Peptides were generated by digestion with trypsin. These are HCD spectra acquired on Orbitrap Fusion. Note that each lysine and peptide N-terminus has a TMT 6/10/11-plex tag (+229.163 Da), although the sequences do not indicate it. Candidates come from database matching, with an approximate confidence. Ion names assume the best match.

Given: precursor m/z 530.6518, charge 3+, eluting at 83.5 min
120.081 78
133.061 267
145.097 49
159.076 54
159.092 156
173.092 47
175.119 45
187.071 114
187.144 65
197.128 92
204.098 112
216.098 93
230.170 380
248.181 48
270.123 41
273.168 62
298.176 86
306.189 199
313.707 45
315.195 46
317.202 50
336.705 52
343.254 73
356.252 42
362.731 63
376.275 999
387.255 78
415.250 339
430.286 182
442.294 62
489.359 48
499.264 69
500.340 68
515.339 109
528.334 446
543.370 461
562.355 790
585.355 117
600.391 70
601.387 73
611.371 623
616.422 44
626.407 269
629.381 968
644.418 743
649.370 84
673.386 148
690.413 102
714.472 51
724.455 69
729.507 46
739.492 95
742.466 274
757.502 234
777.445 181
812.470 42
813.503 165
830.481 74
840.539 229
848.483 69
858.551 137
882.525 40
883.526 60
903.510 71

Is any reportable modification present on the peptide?
No modification to report.

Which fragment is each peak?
{"376.275": "y1 +K", "562.355": "y2 +W", "690.413": "y3 +Q", "777.445": "y4 +S", "848.483": "y5 +A", "415.250": "b3 +GGA", "528.334": "b4 +L", "629.381": "b5 +T", "742.466": "b6 +L", "813.503": "b7 +A", "273.168": "y2-NH3++", "673.386": "y3-NH3", "611.371": "b5-H2O", "724.455": "b6-H2O", "882.525": "b8-H2O", "387.255": "a3", "500.340": "a4", "601.387": "a5", "714.472": "a6", "159.076": "int. AS", "216.098": "int. SQ", "159.092": "imm(W)", "230.170": "intact tag"}

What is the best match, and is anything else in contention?
GGALTLASQWK
Conf.: 0.99
Next best: n/a